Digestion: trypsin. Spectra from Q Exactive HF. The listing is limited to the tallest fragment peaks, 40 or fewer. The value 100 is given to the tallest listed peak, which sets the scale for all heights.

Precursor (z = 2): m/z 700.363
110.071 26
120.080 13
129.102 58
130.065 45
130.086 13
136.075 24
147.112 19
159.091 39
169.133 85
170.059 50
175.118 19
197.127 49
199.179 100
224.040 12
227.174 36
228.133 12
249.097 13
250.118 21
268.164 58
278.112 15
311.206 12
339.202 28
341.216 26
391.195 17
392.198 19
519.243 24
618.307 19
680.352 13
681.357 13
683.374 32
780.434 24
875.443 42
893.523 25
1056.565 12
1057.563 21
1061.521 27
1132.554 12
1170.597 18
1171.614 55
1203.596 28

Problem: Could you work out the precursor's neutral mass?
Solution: The calculation (m/z − 1.00728) × 2 returns 1398.711 Da.

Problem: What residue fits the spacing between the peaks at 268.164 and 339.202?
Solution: With a residue mass of 71.037, alanine (A) matches the gap of 71.038.

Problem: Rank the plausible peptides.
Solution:
1) PVAAWGSIVGDAEK (99%)

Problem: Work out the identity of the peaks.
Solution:
mz,ion
129.102,y1-H2O
130.086,y1-NH3
147.112,y1
159.091,immonium W
169.133,a2
197.127,b2
268.164,b3
311.206,a4
339.202,b4
519.243,y5
618.307,y6
875.443,y9
1061.521,y10
1132.554,y11
1203.596,y12